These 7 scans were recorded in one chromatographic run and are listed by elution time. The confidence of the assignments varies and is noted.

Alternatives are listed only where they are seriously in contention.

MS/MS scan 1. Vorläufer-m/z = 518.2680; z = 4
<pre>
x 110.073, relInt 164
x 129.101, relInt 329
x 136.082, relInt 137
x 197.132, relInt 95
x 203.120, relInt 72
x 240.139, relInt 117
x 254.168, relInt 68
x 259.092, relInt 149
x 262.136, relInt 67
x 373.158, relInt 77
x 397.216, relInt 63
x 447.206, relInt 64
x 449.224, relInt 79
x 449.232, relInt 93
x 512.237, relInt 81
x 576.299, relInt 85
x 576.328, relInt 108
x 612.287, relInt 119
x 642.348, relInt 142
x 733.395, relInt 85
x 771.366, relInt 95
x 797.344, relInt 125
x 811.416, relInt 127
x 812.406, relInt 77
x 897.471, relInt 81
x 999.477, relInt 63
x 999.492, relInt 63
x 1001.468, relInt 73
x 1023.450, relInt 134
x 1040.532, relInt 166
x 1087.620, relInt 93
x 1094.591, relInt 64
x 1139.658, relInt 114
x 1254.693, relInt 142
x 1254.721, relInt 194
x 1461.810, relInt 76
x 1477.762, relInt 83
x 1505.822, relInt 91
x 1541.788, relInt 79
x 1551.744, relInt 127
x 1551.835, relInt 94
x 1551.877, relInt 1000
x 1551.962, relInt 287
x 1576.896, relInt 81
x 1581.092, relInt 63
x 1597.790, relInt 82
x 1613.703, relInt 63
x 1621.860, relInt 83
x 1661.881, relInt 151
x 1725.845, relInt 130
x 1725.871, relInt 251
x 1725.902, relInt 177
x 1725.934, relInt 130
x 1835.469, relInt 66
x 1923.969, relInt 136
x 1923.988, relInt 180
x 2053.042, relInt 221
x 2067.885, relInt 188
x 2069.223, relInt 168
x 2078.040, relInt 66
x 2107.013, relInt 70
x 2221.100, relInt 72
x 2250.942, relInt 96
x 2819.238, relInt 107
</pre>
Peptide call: no confident match

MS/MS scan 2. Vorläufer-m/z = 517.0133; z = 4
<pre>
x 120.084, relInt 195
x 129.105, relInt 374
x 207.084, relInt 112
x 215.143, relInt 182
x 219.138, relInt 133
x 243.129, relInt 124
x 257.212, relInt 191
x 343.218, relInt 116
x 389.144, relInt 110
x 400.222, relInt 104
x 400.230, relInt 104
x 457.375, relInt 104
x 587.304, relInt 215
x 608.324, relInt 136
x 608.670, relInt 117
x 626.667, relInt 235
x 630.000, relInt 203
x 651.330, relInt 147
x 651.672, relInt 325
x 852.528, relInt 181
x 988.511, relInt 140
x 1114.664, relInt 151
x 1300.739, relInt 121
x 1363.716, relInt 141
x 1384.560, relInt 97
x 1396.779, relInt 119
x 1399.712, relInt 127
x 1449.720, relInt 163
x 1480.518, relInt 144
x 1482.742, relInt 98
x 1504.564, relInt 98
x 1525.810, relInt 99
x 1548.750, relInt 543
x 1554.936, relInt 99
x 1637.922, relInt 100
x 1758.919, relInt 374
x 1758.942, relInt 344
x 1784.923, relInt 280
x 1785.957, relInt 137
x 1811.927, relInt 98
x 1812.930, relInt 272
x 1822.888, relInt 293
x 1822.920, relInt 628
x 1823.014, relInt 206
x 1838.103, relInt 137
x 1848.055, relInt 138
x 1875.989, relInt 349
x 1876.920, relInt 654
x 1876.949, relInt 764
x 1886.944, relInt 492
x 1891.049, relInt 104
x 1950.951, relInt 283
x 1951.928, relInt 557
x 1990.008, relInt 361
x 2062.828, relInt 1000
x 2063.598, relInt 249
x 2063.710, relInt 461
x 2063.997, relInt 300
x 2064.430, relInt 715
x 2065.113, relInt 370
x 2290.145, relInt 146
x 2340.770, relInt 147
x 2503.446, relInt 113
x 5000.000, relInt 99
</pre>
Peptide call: not identified

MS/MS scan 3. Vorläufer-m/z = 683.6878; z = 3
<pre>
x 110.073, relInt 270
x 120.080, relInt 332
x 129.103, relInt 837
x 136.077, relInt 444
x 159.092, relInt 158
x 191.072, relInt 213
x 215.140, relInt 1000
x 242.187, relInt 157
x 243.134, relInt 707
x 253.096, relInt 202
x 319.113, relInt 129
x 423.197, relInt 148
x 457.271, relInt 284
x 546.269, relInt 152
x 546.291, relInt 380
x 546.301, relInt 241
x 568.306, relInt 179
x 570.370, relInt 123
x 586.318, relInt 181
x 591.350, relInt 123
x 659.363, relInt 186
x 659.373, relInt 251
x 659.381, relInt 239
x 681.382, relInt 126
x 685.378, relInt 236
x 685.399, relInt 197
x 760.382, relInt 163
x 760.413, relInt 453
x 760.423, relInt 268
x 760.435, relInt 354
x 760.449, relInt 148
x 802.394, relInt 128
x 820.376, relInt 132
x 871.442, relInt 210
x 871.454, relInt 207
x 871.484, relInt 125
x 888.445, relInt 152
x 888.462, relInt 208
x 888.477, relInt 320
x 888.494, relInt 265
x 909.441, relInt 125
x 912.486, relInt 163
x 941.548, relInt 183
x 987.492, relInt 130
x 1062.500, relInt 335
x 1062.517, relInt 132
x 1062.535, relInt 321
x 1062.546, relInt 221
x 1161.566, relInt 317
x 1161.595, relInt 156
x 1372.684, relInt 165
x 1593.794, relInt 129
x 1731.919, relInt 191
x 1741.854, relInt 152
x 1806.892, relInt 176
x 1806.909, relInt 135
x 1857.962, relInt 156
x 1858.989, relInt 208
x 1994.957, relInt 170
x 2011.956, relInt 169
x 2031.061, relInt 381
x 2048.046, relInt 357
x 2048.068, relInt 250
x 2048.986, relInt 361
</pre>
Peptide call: IENTKLM(+15.99)SEVQTLKNLDG
Posterior probability: 90%
Runners-up: none
Calculated mass: 2048.0460 Da; Share of listed intensity explained: 28%; Protein match: Tax1-binding protein 1 (TAX1BP1, Q86VP1); Order not shown by the fragments: I1-E2, N3-K5, L6-E9, K14-L16, D17-G18
Annotated peaks:
<pre>
x 110.073, relInt 270, label none
x 120.080, relInt 332, label none
x 129.103, relInt 837, label none
x 136.077, relInt 444, label none
x 159.092, relInt 158, label none
x 191.072, relInt 213, label none
x 215.140, relInt 1000, label a2
x 242.187, relInt 157, label none
x 243.134, relInt 707, label b2
x 253.096, relInt 202, label none
x 319.113, relInt 129, label none
x 423.197, relInt 148, label none
x 457.271, relInt 284, label none
x 546.269, relInt 152, label none
x 546.291, relInt 380, label y5
x 546.301, relInt 241, label none
x 568.306, relInt 179, label b5-H2O
x 570.370, relInt 123, label none
x 586.318, relInt 181, label b5
x 591.350, relInt 123, label none
x 659.363, relInt 186, label none
x 659.373, relInt 251, label y6
x 659.381, relInt 239, label none
x 681.382, relInt 126, label b6-H2O
x 685.378, relInt 236, label none
x 685.399, relInt 197, label none
x 760.382, relInt 163, label none
x 760.413, relInt 453, label none
x 760.423, relInt 268, label y7
x 760.435, relInt 354, label none
x 760.449, relInt 148, label none
x 802.394, relInt 128, label none
x 820.376, relInt 132, label none
x 871.442, relInt 210, label none
x 871.454, relInt 207, label y8-NH3
x 871.484, relInt 125, label none
x 888.445, relInt 152, label none
x 888.462, relInt 208, label none
x 888.477, relInt 320, label y8
x 888.494, relInt 265, label none
x 909.441, relInt 125, label none
x 912.486, relInt 163, label none
x 941.548, relInt 183, label none
x 987.492, relInt 130, label none
x 1062.500, relInt 335, label none
x 1062.517, relInt 132, label b9
x 1062.535, relInt 321, label none
x 1062.546, relInt 221, label none
x 1161.566, relInt 317, label none
x 1161.595, relInt 156, label b10
x 1372.684, relInt 165, label b12-H2O
x 1593.794, relInt 129, label none
x 1731.919, relInt 191, label none
x 1741.854, relInt 152, label none
x 1806.892, relInt 176, label none
x 1806.909, relInt 135, label y16
x 1857.962, relInt 156, label none
x 1858.989, relInt 208, label b16
x 1994.957, relInt 170, label none
x 2011.956, relInt 169, label none
x 2031.061, relInt 381, label none
x 2048.046, relInt 357, label none
x 2048.068, relInt 250, label none
x 2048.986, relInt 361, label none
</pre>

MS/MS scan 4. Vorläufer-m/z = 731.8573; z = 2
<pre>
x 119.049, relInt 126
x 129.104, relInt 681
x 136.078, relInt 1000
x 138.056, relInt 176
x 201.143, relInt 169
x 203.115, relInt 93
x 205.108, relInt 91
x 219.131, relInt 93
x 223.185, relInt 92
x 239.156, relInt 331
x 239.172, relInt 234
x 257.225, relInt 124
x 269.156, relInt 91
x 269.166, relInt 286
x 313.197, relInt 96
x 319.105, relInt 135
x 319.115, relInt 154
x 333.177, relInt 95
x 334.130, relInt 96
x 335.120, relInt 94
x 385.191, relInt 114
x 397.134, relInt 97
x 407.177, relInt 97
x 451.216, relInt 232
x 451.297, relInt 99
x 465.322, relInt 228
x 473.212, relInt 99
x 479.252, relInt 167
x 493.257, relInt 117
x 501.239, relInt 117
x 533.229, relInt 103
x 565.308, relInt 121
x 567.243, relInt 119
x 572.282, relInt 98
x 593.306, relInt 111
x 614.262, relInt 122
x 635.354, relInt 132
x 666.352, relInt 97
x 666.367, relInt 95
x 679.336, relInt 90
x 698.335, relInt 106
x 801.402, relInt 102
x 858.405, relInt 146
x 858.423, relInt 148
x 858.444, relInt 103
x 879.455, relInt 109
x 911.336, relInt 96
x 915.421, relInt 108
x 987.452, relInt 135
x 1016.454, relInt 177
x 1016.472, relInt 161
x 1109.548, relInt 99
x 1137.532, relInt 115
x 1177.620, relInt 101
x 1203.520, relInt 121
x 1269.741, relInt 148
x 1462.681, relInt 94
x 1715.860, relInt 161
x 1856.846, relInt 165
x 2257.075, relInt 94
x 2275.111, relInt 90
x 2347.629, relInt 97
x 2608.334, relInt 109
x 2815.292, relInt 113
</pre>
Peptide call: LFGESAGAASVGM(+15.99)HL
Posterior probability: 90%
Runners-up: none
Calculated mass: 1461.6922 Da; Share of listed intensity explained: 8%; Protein match: Acetylcholinesterase (ACHE, P22303); Order not shown by the fragments: L1-E4, S5-A6, G7-S10, G12-M13, H14-L15
Annotated peaks:
<pre>
x 119.049, relInt 126, label none
x 129.104, relInt 681, label none
x 136.078, relInt 1000, label none
x 138.056, relInt 176, label none
x 201.143, relInt 169, label none
x 203.115, relInt 93, label none
x 205.108, relInt 91, label none
x 219.131, relInt 93, label none
x 223.185, relInt 92, label none
x 239.156, relInt 331, label none
x 239.172, relInt 234, label none
x 257.225, relInt 124, label none
x 269.156, relInt 91, label y2
x 269.166, relInt 286, label none
x 313.197, relInt 96, label none
x 319.105, relInt 135, label none
x 319.115, relInt 154, label none
x 333.177, relInt 95, label none
x 334.130, relInt 96, label none
x 335.120, relInt 94, label none
x 385.191, relInt 114, label none
x 397.134, relInt 97, label none
x 407.177, relInt 97, label none
x 451.216, relInt 232, label none
x 451.297, relInt 99, label none
x 465.322, relInt 228, label none
x 473.212, relInt 99, label y4
x 479.252, relInt 167, label none
x 493.257, relInt 117, label none
x 501.239, relInt 117, label none
x 533.229, relInt 103, label none
x 565.308, relInt 121, label none
x 567.243, relInt 119, label none
x 572.282, relInt 98, label y5
x 593.306, relInt 111, label none
x 614.262, relInt 122, label none
x 635.354, relInt 132, label none
x 666.352, relInt 97, label y7-CH4SO
x 666.367, relInt 95, label none
x 679.336, relInt 90, label none
x 698.335, relInt 106, label none
x 801.402, relInt 102, label none
x 858.405, relInt 146, label y9
x 858.423, relInt 148, label none
x 858.444, relInt 103, label none
x 879.455, relInt 109, label none
x 911.336, relInt 96, label none
x 915.421, relInt 108, label none
x 987.452, relInt 135, label none
x 1016.454, relInt 177, label none
x 1016.472, relInt 161, label y11
x 1109.548, relInt 99, label none
x 1137.532, relInt 115, label none
x 1177.620, relInt 101, label none
x 1203.520, relInt 121, label none
x 1269.741, relInt 148, label none
x 1462.681, relInt 94, label p
x 1715.860, relInt 161, label none
x 1856.846, relInt 165, label none
x 2257.075, relInt 94, label none
x 2275.111, relInt 90, label none
x 2347.629, relInt 97, label none
x 2608.334, relInt 109, label none
x 2815.292, relInt 113, label none
</pre>

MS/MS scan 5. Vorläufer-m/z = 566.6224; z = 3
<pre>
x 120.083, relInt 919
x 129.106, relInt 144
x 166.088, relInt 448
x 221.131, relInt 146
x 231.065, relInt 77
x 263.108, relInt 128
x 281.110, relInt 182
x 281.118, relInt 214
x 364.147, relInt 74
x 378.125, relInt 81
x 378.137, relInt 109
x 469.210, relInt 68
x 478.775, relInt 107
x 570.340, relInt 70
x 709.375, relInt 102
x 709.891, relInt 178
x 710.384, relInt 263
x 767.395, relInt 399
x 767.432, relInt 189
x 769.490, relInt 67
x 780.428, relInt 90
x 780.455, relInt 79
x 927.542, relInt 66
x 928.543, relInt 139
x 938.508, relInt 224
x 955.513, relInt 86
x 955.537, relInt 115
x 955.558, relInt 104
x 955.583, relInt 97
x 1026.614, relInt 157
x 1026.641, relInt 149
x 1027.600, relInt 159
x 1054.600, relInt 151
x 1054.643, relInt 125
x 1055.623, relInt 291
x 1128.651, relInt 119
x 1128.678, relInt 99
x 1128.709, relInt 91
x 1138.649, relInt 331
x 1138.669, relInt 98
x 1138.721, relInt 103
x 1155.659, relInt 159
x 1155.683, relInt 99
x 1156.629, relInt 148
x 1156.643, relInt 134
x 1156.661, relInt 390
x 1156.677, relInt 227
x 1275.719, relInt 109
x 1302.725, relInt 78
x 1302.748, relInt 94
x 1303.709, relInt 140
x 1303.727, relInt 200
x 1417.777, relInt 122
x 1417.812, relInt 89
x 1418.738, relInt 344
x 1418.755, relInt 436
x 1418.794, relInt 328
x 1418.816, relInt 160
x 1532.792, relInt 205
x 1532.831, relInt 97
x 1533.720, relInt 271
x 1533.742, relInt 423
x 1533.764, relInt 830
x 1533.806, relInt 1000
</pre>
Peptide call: ASRVRGAVASVTFDDF
Posterior probability: 90%
Runners-up: none
Calculated mass: 1696.8533 Da; Share of listed intensity explained: 28%; Protein match: Major vault protein (MVP, Q14764); Order not shown by the fragments: A1-R5, G6-S10
Annotated peaks:
<pre>
x 120.083, relInt 919, label imm(F)
x 129.106, relInt 144, label none
x 166.088, relInt 448, label y1
x 221.131, relInt 146, label none
x 231.065, relInt 77, label none
x 263.108, relInt 128, label none
x 281.110, relInt 182, label y2
x 281.118, relInt 214, label none
x 364.147, relInt 74, label TFD internal
x 378.125, relInt 81, label y3-H2O
x 378.137, relInt 109, label none
x 469.210, relInt 68, label none
x 478.775, relInt 107, label none
x 570.340, relInt 70, label b5
x 709.375, relInt 102, label b14 2+
x 709.891, relInt 178, label none
x 710.384, relInt 263, label none
x 767.395, relInt 399, label none
x 767.432, relInt 189, label none
x 769.490, relInt 67, label none
x 780.428, relInt 90, label none
x 780.455, relInt 79, label b8-NH3
x 927.542, relInt 66, label a10
x 928.543, relInt 139, label none
x 938.508, relInt 224, label b10-NH3
x 955.513, relInt 86, label none
x 955.537, relInt 115, label b10
x 955.558, relInt 104, label none
x 955.583, relInt 97, label none
x 1026.614, relInt 157, label a11
x 1026.641, relInt 149, label none
x 1027.600, relInt 159, label none
x 1054.600, relInt 151, label b11
x 1054.643, relInt 125, label none
x 1055.623, relInt 291, label none
x 1128.651, relInt 119, label none
x 1128.678, relInt 99, label none
x 1128.709, relInt 91, label none
x 1138.649, relInt 331, label b12-NH3
x 1138.669, relInt 98, label none
x 1138.721, relInt 103, label none
x 1155.659, relInt 159, label b12
x 1155.683, relInt 99, label none
x 1156.629, relInt 148, label none
x 1156.643, relInt 134, label none
x 1156.661, relInt 390, label none
x 1156.677, relInt 227, label none
x 1275.719, relInt 109, label none
x 1302.725, relInt 78, label b13
x 1302.748, relInt 94, label none
x 1303.709, relInt 140, label none
x 1303.727, relInt 200, label none
x 1417.777, relInt 122, label b14
x 1417.812, relInt 89, label none
x 1418.738, relInt 344, label none
x 1418.755, relInt 436, label none
x 1418.794, relInt 328, label none
x 1418.816, relInt 160, label none
x 1532.792, relInt 205, label b15
x 1532.831, relInt 97, label none
x 1533.720, relInt 271, label none
x 1533.742, relInt 423, label none
x 1533.764, relInt 830, label none
x 1533.806, relInt 1000, label none
</pre>

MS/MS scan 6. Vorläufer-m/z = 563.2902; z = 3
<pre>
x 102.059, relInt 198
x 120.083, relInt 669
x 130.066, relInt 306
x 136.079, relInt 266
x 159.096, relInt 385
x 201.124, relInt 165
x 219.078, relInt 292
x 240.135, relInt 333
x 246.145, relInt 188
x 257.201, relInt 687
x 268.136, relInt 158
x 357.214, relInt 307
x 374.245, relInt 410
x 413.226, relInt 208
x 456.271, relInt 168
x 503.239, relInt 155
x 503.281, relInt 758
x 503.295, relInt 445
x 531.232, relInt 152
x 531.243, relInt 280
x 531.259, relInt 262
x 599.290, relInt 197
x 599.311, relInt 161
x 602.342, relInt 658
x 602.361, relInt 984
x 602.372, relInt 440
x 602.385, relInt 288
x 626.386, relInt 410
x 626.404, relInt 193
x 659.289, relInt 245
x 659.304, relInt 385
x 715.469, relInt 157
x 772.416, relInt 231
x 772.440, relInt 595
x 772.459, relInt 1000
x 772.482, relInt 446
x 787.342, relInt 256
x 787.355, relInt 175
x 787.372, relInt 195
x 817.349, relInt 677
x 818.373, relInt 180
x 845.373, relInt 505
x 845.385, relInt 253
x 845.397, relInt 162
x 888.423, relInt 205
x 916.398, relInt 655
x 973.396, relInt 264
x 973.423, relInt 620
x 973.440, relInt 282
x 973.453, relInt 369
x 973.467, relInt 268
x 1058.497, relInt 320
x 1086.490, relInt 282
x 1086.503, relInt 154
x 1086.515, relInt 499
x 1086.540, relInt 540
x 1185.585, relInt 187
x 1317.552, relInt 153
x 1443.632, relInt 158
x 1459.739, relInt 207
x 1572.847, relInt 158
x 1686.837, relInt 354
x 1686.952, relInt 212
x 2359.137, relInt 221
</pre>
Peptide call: DMQRQWAGLVEKVQ
Posterior probability: 99%
Runners-up: none
Calculated mass: 1686.8512 Da; Share of listed intensity explained: 32%; Protein match: Apolipoprotein E (APOE, P02649); Order not shown by the fragments: M2-R4, V13-Q14
Annotated peaks:
<pre>
x 102.059, relInt 198, label none
x 120.083, relInt 669, label none
x 130.066, relInt 306, label none
x 136.079, relInt 266, label none
x 159.096, relInt 385, label none
x 201.124, relInt 165, label none
x 219.078, relInt 292, label a2
x 240.135, relInt 333, label none
x 246.145, relInt 188, label y2
x 257.201, relInt 687, label none
x 268.136, relInt 158, label none
x 357.214, relInt 307, label y3-NH3
x 374.245, relInt 410, label y3
x 413.226, relInt 208, label QRQ internal
x 456.271, relInt 168, label none
x 503.239, relInt 155, label a4
x 503.281, relInt 758, label y4
x 503.295, relInt 445, label none
x 531.232, relInt 152, label b4
x 531.243, relInt 280, label none
x 531.259, relInt 262, label none
x 599.290, relInt 197, label none
x 599.311, relInt 161, label none
x 602.342, relInt 658, label y5
x 602.361, relInt 984, label none
x 602.372, relInt 440, label none
x 602.385, relInt 288, label none
x 626.386, relInt 410, label none
x 626.404, relInt 193, label none
x 659.289, relInt 245, label b5
x 659.304, relInt 385, label none
x 715.469, relInt 157, label none
x 772.416, relInt 231, label none
x 772.440, relInt 595, label none
x 772.459, relInt 1000, label y7
x 772.482, relInt 446, label none
x 787.342, relInt 256, label none
x 787.355, relInt 175, label none
x 787.372, relInt 195, label none
x 817.349, relInt 677, label none
x 818.373, relInt 180, label none
x 845.373, relInt 505, label b6
x 845.385, relInt 253, label none
x 845.397, relInt 162, label none
x 888.423, relInt 205, label none
x 916.398, relInt 655, label b7
x 973.396, relInt 264, label none
x 973.423, relInt 620, label b8
x 973.440, relInt 282, label none
x 973.453, relInt 369, label none
x 973.467, relInt 268, label none
x 1058.497, relInt 320, label none
x 1086.490, relInt 282, label none
x 1086.503, relInt 154, label none
x 1086.515, relInt 499, label b9
x 1086.540, relInt 540, label none
x 1185.585, relInt 187, label b10
x 1317.552, relInt 153, label none
x 1443.632, relInt 158, label none
x 1459.739, relInt 207, label none
x 1572.847, relInt 158, label y13
x 1686.837, relInt 354, label none
x 1686.952, relInt 212, label none
x 2359.137, relInt 221, label none
</pre>

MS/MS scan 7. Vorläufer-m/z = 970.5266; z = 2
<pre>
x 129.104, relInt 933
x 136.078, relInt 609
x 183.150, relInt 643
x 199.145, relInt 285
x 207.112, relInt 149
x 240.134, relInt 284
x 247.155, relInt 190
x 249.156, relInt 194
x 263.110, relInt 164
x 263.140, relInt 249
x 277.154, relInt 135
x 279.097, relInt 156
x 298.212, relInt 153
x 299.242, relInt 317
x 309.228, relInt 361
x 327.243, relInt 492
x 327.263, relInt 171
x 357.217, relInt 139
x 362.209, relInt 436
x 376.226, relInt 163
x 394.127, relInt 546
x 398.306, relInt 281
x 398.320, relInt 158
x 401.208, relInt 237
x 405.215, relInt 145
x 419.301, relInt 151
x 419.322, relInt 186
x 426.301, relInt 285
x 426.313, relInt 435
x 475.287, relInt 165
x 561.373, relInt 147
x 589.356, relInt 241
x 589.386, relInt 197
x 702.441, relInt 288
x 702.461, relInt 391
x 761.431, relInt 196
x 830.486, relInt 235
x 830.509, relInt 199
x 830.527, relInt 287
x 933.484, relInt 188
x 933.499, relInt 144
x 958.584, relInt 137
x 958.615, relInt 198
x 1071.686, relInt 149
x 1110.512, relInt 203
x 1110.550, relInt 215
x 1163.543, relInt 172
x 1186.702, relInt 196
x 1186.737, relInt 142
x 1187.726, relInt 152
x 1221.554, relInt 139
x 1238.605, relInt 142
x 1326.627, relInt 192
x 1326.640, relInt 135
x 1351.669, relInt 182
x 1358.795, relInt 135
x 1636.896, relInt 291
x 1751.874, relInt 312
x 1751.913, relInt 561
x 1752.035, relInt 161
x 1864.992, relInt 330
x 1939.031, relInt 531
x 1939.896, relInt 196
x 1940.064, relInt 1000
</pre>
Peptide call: KVVVYLQKLDTAYDDLG
Posterior probability: 99%
Runners-up: none
Calculated mass: 1939.0302 Da; Share of listed intensity explained: 37%; Protein match: Dipeptidyl peptidase 1 (CTSC, P53634); Order not shown by the fragments: K1-V3, T11-A12
Annotated peaks:
<pre>
x 129.104, relInt 933, label none
x 136.078, relInt 609, label imm(Y)
x 183.150, relInt 643, label none
x 199.145, relInt 285, label none
x 207.112, relInt 149, label none
x 240.134, relInt 284, label none
x 247.155, relInt 190, label none
x 249.156, relInt 194, label none
x 263.110, relInt 164, label none
x 263.140, relInt 249, label none
x 277.154, relInt 135, label none
x 279.097, relInt 156, label none
x 298.212, relInt 153, label VVV internal
x 299.242, relInt 317, label a3
x 309.228, relInt 361, label b3-H2O
x 327.243, relInt 492, label b3
x 327.263, relInt 171, label none
x 357.217, relInt 139, label none
x 362.209, relInt 436, label VVY internal
x 376.226, relInt 163, label none
x 394.127, relInt 546, label none
x 398.306, relInt 281, label none
x 398.320, relInt 158, label none
x 401.208, relInt 237, label none
x 405.215, relInt 145, label YLQ internal
x 419.301, relInt 151, label none
x 419.322, relInt 186, label none
x 426.301, relInt 285, label none
x 426.313, relInt 435, label b4
x 475.287, relInt 165, label VVYL internal
x 561.373, relInt 147, label none
x 589.356, relInt 241, label none
x 589.386, relInt 197, label none
x 702.441, relInt 288, label none
x 702.461, relInt 391, label b6
x 761.431, relInt 196, label b13 2+
x 830.486, relInt 235, label none
x 830.509, relInt 199, label b7
x 830.527, relInt 287, label none
x 933.484, relInt 188, label none
x 933.499, relInt 144, label none
x 958.584, relInt 137, label none
x 958.615, relInt 198, label b8
x 1071.686, relInt 149, label b9
x 1110.512, relInt 203, label none
x 1110.550, relInt 215, label y10
x 1163.543, relInt 172, label none
x 1186.702, relInt 196, label b10
x 1186.737, relInt 142, label none
x 1187.726, relInt 152, label none
x 1221.554, relInt 139, label y11-NH3
x 1238.605, relInt 142, label y11
x 1326.627, relInt 192, label none
x 1326.640, relInt 135, label none
x 1351.669, relInt 182, label y12
x 1358.795, relInt 135, label b12
x 1636.896, relInt 291, label b14
x 1751.874, relInt 312, label none
x 1751.913, relInt 561, label b15
x 1752.035, relInt 161, label none
x 1864.992, relInt 330, label b16
x 1939.031, relInt 531, label none
x 1939.896, relInt 196, label none
x 1940.064, relInt 1000, label none
</pre>

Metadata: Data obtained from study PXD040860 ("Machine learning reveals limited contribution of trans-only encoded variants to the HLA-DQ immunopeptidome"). Sampled organism(s): Homo sapiens. Recorded for this sample: run type: fraction series; strain: IHW09090; material: HLA-homozygous B lymphoblastoid cells; medium: RPMI with 15% fetal bovine serum and sodium pyruvate; extract: HLA-DQ-bound peptides (SPVL3 antibody affinity eluate); fraction: RP-HPLC fraction 23. Proteolytic digestion was not part of the sample preparation. Spectra were acquired on TripleTOF 5600.